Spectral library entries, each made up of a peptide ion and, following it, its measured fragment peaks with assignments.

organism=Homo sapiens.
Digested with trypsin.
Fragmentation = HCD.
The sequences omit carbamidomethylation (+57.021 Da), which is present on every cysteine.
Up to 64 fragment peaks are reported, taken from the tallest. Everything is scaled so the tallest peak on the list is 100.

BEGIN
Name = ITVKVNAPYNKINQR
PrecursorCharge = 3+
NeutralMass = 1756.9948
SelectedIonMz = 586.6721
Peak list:
111.3019|10.0
129.1024|96.2
129.1107|8.1
136.0761|5.7 [immonium Y]
142.1227|15.8
143.4611|4.4
158.0923|6.7 [y1-NH3]
159.0390|5.1
173.1281|13.1 [int. TV-CO]
174.0648|6.2
175.1194|13.5 [y1]
187.1446|39.9 [a2]
192.2904|6.1
197.1281|35.5 [b2-H2O]
201.1242|6.6 [int. TV]
214.1188|14.3 [int. VN]
215.1390|36.1 [b2]
225.0928|6.5
225.2120|6.5
226.1203|7.1
228.1707|11.8 [int. VK]
243.1454|6.6 [int. NK]
271.0708|6.3
274.3812|7.3
285.1542|7.3 [int. VNA]
296.1988|7.3 [b3-H2O]
345.7165|7.3
387.2295|8.0
387.8955|6.5
417.2206|60.0 [y3]
428.2871|8.7 [int. TVKV]
454.5165|7.7
476.9286|14.1
482.2678|10.6
516.7827|86.9 [y8++]
530.3029|100.0 [y4]
548.9772|12.2 [y14+++]
549.3109|16.0 [y14+++ iso1]
552.2997|30.5 [y9++]
581.0004|17.5 [parent-NH3+++]
609.3254|42.8 [y10++]
650.3451|8.6 [y11-NH3++]
658.3994|46.8 [y5]
658.8584|54.4 [y11++]
709.6695|10.8
714.3806|10.0
722.9037|50.0 [y12++]
723.4036|77.7 [y12++ iso1]
726.4521|31.2 [b7]
772.4367|92.5 [y6]
822.9713|8.9 [y14++]
838.5827|8.1
935.5030|28.2 [y7]
1015.5240|10.1 [y8-NH3]
1032.5599|85.5 [y8]
1138.7612|9.4
1217.6564|10.5
1218.6140|11.3
END
Probability correct: 99%

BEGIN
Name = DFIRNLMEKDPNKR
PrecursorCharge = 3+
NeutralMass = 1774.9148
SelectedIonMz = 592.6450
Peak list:
110.0715|2.7
120.0809|7.7 [immonium F]
129.1022|25.8
136.0756|4.9
175.1188|22.4 [y1]
187.1440|4.4
221.0839|3.5
233.1644|3.2
235.1059|14.1 [a2]
239.0945|9.8
240.1338|9.3
257.6581|12.6 [y4++]
263.1031|5.5 [b2]
284.1389|2.7
285.0095|14.6
299.0612|10.9
315.1709|5.9 [y5++]
340.1974|3.0 [int. PNK]
355.0695|78.6
362.1168|2.5
366.2134|11.6
373.0806|4.1
373.1720|2.5 [int. EKD]
379.2187|10.4 [y6++]
380.2107|4.1 [b6++]
415.0338|4.5
417.2564|2.6 [y3]
418.9939|2.7
434.7364|3.3 [y7-H2O++]
435.2182|3.3
435.2708|7.9
443.7383|3.5 [y7++]
497.2802|3.9 [y4-NH3]
514.3092|100.0 [y4]
532.2932|3.5 [b4]
554.3036|13.1 [y13+++]
554.6373|16.1 [y13+++ iso1]
574.2980|12.4 [b9++]
586.6406|7.2 [parent-H2O+++]
586.9724|16.2 [parent-NH3+++]
622.8128|4.7
629.3362|23.5 [y5]
631.8125|27.7 [b10++]
646.3294|12.3 [b5]
692.3595|2.7 [y11-NH3++]
700.8758|3.0 [y11++]
722.2678|2.6
731.4257|4.7
757.4258|15.4 [y6]
757.9181|4.3
759.4158|21.6 [b6]
775.4202|2.6
801.4149|3.3 [b13++]
801.9055|4.2
862.4634|3.6 [a7]
886.4747|15.4 [y7]
890.4545|19.5 [b7]
991.5029|5.4 [a8]
1017.5206|2.8 [y8]
1019.4962|21.9 [b8]
1036.5231|3.1
1147.5792|4.8 [b9]
1262.6160|3.6 [b10]
1263.6190|4.1 [b10 iso1]
END
Probability correct: 99%

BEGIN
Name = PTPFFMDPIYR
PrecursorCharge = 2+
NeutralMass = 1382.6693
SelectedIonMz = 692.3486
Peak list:
101.0716|5.1
102.0554|3.3
104.0530|3.8 [immonium M]
110.0721|5.4
120.0814|23.0 [immonium F]
129.1027|13.5
130.0863|6.0
131.1179|4.3
136.0759|25.9 [immonium Y]
139.1557|2.8
143.1185|4.7
147.1132|13.9
152.1918|2.7
156.0653|2.8
159.0927|4.5
171.1133|38.3 [a2]
173.0803|4.6
173.1294|3.5
175.1196|15.9 [y1]
181.0971|5.5 [b2-H2O]
183.1499|3.5
187.1084|5.0
187.1445|3.5
199.1086|20.2 [b2]
201.1251|3.8
215.1375|3.3
217.1340|53.5 [int. PF-CO]
234.1466|3.2
242.1498|22.3
245.1294|41.9 [int. PF]
282.7105|3.4
284.0903|2.8
358.7438|3.0
392.1982|20.3 [int. PFF]
408.5981|3.1
462.2557|3.2
548.3217|100.0 [y4]
559.2854|6.9
593.2944|28.7 [y9++]
628.2842|4.6
638.2673|15.7 [int. PFFMD]
663.3469|14.7 [y5]
682.3593|3.3
743.4103|4.3
794.3894|31.1 [y6]
795.4035|8.1
819.4123|10.6
844.3084|18.7
918.4772|3.9
941.4567|54.2 [y7]
957.3946|6.3
989.5077|6.1
1088.5171|25.7 [y8]
1145.5128|14.2
1185.5847|32.8 [y9]
1418.0859|3.9
END
Probability correct: 90%